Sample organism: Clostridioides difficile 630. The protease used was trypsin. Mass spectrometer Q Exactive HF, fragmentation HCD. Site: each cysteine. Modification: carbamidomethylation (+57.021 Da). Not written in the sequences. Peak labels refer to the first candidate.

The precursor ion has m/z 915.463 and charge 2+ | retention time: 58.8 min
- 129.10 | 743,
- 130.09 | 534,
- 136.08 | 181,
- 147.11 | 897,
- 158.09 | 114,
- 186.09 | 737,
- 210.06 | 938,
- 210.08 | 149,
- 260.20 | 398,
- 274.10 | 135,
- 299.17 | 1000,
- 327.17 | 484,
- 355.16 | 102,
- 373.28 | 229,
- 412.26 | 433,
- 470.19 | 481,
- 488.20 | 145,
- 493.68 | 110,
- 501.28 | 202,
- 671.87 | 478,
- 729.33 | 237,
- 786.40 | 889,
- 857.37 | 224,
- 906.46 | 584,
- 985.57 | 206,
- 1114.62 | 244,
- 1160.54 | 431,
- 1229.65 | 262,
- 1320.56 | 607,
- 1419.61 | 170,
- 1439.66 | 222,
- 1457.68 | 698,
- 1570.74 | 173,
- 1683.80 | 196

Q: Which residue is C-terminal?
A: K (lysine).

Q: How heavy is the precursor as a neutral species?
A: It comes to 1828.911 Da, via (m/z − 1.00728) × 2.

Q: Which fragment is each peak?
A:
- 129.10: y1-H2O
- 130.09: y1-NH3
- 147.11: y1
- 260.20: y2
- 274.10: b3
- 355.16: b4-H2O
- 373.28: y3
- 470.19: b5-H2O
- 488.20: b5
- 671.87: y12(2+)
- 729.33: b14(2+)
- 906.46: prec-H2O(2+)
- 985.57: y9
- 1114.62: y10
- 1229.65: y11
- 1570.74: b15

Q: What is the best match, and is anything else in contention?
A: ESGVDIDEGNRAVDLIK (99%)